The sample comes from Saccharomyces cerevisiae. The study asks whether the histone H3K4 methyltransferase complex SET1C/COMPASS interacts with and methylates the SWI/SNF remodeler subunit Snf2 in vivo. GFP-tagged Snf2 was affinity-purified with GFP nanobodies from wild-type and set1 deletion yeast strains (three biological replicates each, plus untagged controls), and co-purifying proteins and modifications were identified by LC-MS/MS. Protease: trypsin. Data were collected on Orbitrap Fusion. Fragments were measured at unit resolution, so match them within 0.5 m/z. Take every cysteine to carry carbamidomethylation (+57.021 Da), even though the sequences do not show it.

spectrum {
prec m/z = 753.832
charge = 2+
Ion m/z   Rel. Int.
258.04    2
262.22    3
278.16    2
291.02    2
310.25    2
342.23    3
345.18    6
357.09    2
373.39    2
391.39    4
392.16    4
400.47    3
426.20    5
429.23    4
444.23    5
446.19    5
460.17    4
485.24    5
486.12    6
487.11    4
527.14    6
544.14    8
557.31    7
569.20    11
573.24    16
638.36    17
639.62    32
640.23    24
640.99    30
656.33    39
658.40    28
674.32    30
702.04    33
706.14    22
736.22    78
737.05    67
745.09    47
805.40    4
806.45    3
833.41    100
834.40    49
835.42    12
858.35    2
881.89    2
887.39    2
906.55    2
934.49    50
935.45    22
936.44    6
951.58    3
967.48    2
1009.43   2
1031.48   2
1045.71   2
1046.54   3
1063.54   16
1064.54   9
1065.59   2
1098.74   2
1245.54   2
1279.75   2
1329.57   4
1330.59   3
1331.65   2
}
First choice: LDSQETPST[+27.9949]EESR, more likely than not; or LDSQETPS[+27.9949]TEESR, less likely
The site of the modification is ambiguous.
From protein: SWI/SNF complex subunit SWI3 (SWI3, P32591)
Residues: 86-98
Species: Saccharomyces cerevisiae
Precursor neutral mass: 1505.649 Da
Fragment assignments (first sequence):
y2+: 262.22
y3+: 391.39
b4-H2O+: 426.20
b4+: 444.23
b5+: 573.24
y11++: 639.62
b6-H2O+: 656.33
b6+: 674.32
y6+: 736.22
precursor-H2O++: 745.09
y7+: 833.41
y7+ M+1: 834.40
y8+: 934.49
y8+ M+1: 935.45
y9-NH3+: 1046.54
y9+: 1063.54
y9+ M+1: 1064.54
b11+: 1245.54